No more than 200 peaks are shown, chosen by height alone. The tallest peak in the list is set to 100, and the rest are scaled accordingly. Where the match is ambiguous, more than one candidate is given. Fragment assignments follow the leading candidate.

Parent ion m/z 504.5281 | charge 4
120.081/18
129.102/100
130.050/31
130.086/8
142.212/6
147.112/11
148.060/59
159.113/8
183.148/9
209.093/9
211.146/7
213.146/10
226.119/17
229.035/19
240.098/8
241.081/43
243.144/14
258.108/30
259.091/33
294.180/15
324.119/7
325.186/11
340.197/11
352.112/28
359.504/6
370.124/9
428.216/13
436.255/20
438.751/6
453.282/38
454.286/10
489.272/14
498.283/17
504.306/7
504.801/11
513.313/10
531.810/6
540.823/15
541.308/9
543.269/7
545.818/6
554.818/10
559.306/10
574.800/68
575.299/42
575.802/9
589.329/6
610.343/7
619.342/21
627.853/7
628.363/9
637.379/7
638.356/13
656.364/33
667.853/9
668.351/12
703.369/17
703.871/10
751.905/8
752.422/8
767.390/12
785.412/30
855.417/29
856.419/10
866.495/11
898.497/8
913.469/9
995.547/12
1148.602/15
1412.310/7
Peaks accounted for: 147.11 -> y1, 294.18 -> y2, 1148.60 -> y9, 574.80 -> y9(2+), 667.85 -> y11(2+), 703.37 -> y12(2+), 751.91 -> y13(2+), 129.10 -> b2(2+), 513.31 -> b5, 130.09 -> y1-NH3, 226.12 -> int(AGP), 120.08 -> Imm-F, 575.30 -> y9(2+)+i, 575.80 -> y9(2+)+2i, 668.35 -> y11(2+)+i, 703.87 -> y12(2+)+i
Top candidate: KKQAGPASVPLRTEEEFK, probability 0.90
Mods: none
Chemical formula: C89H147N25O28
Mass error: -0.7 ppm
Share of listed intensity explained: 32%
Bonds covered: 7 of 17
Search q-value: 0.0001
Protein's organism: Homo sapiens
Neutral mass: 2014.083 Da
Stretches of unproven order: Q3-G5, S8-V9, P10-E16

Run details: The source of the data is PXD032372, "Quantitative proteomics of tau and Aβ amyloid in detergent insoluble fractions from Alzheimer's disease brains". Biological source: Homo sapiens. The sample: material: frontal cortex; clinical group: Alzheimer's disease. Digestion was done with Lys-N. Instrument: Orbitrap Eclipse (fragmentation by HCD).